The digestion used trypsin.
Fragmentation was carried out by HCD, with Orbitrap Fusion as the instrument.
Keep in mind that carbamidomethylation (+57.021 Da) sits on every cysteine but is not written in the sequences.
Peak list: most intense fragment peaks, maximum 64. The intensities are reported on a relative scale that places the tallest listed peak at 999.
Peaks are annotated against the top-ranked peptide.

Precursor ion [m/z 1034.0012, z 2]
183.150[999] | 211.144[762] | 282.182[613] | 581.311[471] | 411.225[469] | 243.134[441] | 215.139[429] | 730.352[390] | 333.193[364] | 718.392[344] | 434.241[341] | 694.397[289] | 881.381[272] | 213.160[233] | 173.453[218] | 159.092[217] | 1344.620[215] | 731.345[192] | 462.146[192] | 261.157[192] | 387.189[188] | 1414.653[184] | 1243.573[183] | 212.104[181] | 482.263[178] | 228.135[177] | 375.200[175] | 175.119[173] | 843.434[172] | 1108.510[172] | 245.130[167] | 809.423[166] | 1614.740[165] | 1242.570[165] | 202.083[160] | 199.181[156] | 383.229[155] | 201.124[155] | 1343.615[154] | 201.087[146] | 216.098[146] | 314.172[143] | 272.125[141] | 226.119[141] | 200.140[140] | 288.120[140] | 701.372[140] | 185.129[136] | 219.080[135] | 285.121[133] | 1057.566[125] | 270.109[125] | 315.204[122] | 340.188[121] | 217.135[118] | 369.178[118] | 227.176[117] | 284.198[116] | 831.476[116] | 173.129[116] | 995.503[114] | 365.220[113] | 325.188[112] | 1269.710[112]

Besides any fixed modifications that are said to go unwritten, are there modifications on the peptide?
Nope.

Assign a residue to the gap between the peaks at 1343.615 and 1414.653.
The step is 71.038; alanine (A) has residue mass 71.037 and matches it.

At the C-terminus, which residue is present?
That is lysine (K).

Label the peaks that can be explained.
mz,ion
333.193,y2
434.241,y3
581.311,y4
694.397,y5
809.423,y6
995.503,y7
1242.570,y9
1343.615,y10
1414.653,y11
1614.740,y13
243.134,b2
340.188,b3
215.139,a2
272.125,AEA internal
282.182,PLA internal
314.172,LAE internal
411.225,EPLA internal
462.146,CWD internal
482.263,PLAEA internal
159.092,immonium W
1243.573,y9 13C
1344.620,y10 13C

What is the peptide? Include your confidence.
LEPLAEATSCWDIFTWK
Confidence in the match: confident